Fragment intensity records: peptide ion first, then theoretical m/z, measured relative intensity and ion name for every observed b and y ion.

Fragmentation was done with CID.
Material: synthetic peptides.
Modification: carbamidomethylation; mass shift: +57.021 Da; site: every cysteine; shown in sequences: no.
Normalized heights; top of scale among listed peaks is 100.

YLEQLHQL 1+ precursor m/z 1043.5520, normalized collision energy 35
397.2194 19 y3
406.1973 1 b3
510.3035 5 y4
534.2559 2 b4
638.3621 8 y5
647.3399 8 b5
767.4046 11 y6
784.3988 62 b6
880.4887 2 y7
912.4574 100 b7

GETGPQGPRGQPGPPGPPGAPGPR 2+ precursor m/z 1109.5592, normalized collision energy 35
329.1932 1 y3
426.2459 8 y4
497.2831 1 y5
627.2733 2 b7
651.3573 3 y7
747.8998 1 y16++
748.4100 9 y8
784.3842 1 b17++
796.4262 6 y17++
805.4315 4 y9
824.9370 8 y18++
880.4272 6 b9
902.4843 6 y10
937.4486 7 b10
966.0034 4 y21++
999.5370 18 y11
1016.5272 100 y22++
1022.5034 2 b23++
1056.5585 6 y12
1065.5072 24 b11
1081.0485 3 y23++
1153.6113 54 y13
1219.5814 10 b13
1281.6698 3 y14
1316.6342 3 b14
1338.6913 20 y15
1413.6870 2 b15
1470.7084 9 b16
1494.7925 2 y16
1721.8354 4 b19
1792.8726 18 b20
1946.9468 1 b22

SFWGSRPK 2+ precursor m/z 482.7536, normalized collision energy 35
147.1128 1 y1
235.1077 15 b2
244.1656 9 y2
272.6637 2 y5++
361.1745 2 b6++
365.7034 100 y6++
400.2667 5 y3
409.7008 3 b7++
421.1870 8 b3
439.2376 13 y7++
487.2987 7 y4
544.3202 93 y5
721.3416 14 b6
730.3995 95 y6
818.3944 2 b7

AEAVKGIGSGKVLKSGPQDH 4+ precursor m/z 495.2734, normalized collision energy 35
156.0768 4 y1
201.0870 12 b2
248.6112 4 y4++
271.1037 2 y2
272.1241 6 b3
277.1219 1 y5++
320.6379 3 y6++
371.1925 2 b4
384.6854 3 y7++
389.2156 2 y11+++
399.1623 2 y3
418.2263 2 y12+++
437.2335 6 y13+++
441.2274 13 y8++
446.9417 2 b14+++
474.9282 4 y14+++
475.9523 8 b15+++
536.6337 39 y16+++
549.3193 2 b12++
553.2365 5 y5
554.8091 3 y10++
556.3090 1 b6
569.6564 27 y17+++
583.3198 3 y11++
593.3355 100 y18+++
605.8613 3 b13++
608.3389 12 b19+++
626.8359 3 y12++
636.3497 21 y19+++
640.2686 10 y6
655.3466 17 y13++
669.3930 7 b7
711.8886 1 y14++
726.4145 3 b8
740.3994 20 y15++
741.9355 7 b16++
768.3635 3 y7
804.4468 5 y16++
813.4465 4 b9
881.4476 2 y8

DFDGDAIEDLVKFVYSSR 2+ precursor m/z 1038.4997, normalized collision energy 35
349.1830 10 y3
378.1296 3 b3
435.1510 6 b4
512.2463 38 y4
549.8190 10 y9++
550.1780 5 b5
607.3324 21 y10++
611.3148 46 y5
621.2151 17 b6
671.8537 11 y11++
728.3958 14 y12++
733.3459 7 b13++
734.2991 19 b7
758.3832 90 y6
763.9143 54 y13++
821.4278 15 y14++
849.9385 79 y15++
863.3417 17 b8
864.4118 11 b15++
886.4781 100 y7
907.9278 79 b16++
951.4438 7 b17++
978.3687 22 b9
980.9862 52 y17++
985.5466 57 y8
1091.4528 15 b10
1098.6306 59 y9
1190.5211 21 b11
1213.6576 50 y10
1318.6161 7 b12
1342.7002 78 y11
1455.7842 18 y12
1465.6846 9 b13
1526.8213 12 y13
1564.7529 13 b14
1641.8483 3 y14
1813.8967 2 y16
1901.8804 1 b17

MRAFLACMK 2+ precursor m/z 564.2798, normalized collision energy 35
278.1533 26 y2
288.1489 14 b2
310.1729 2 b5++
345.6914 5 b6++
359.1860 3 b3
385.1904 1 y6++
420.7090 4 y7++
425.7068 11 b7++
438.1839 33 y3
491.2270 5 b8++
498.7595 11 y8++
506.2544 15 b4
509.2210 37 y4
619.3384 32 b5
622.3051 14 y5
690.3755 70 b6
769.3735 12 y6
840.4106 48 y7
850.4062 100 b7
981.4467 84 b8

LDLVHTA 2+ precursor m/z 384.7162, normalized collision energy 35
191.1026 2 y2
229.1183 58 b2
270.6606 3 y5++
328.1616 16 y3
340.1923 4 b6++
342.2024 12 b3
427.2299 23 y4
441.2708 5 b4
540.3140 100 y5
578.3297 3 b5
655.3409 23 y6

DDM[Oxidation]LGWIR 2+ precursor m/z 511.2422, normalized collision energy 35
175.1190 15 y1
231.0612 4 b2
288.2030 44 y2
378.0966 39 b3
396.2153 31 y6++
453.7287 13 y7++
474.2823 29 y3
491.1806 38 b4
531.3038 100 y4
548.2021 15 b5
644.3879 45 y5
734.2814 26 b6
791.4233 12 y6
847.3655 18 b7

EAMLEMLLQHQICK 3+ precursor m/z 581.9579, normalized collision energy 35
307.1435 1 y2
343.1761 3 y5++
407.2054 3 y6++
463.7475 23 y7++
520.2895 17 y8++
548.2861 1 y4
585.8098 11 y9++
650.3311 100 y10++
685.3450 3 y5
706.8730 37 y11++
772.3933 11 y12++
813.4036 1 y6
926.4877 2 y7

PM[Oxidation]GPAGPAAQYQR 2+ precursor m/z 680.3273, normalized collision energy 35
245.0954 17 b2
302.1169 10 b3
303.1775 7 y2
417.2169 3 y7++
445.7276 3 y8++
466.2408 21 y3
470.2068 14 b5
527.2283 21 b6
529.7725 24 y10++
558.2833 59 y11++
594.2994 28 y4
624.2810 3 b7
631.8010 38 y12++
665.3365 34 y5
695.3181 7 b8
736.3737 3 y6
766.3552 10 b9
833.4265 86 y7
890.4479 66 y8
894.4138 14 b10
961.4850 10 y9
1057.4772 7 b11
1058.5377 38 y10
1115.5592 100 y11
1185.5358 10 b12

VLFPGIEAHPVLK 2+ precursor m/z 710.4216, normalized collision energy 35
213.1598 3 b2
260.1969 1 y2
360.2282 5 b3
397.2320 2 y7++
456.3181 10 y4
457.2809 3 b4
482.7662 1 b9++
514.3024 2 b5
531.2925 100 b10++
593.3770 4 y5
604.3453 87 y11++
627.3865 6 b6
660.8873 4 y12++
664.4141 6 y6
756.4291 2 b7
793.4567 12 y7
827.4662 3 b8
906.5407 2 y8
963.5622 5 y9
964.5251 10 b9
1060.6150 46 y10
1061.5779 24 b10
1160.6462 2 b11
1207.6833 7 y11
1273.7303 3 b12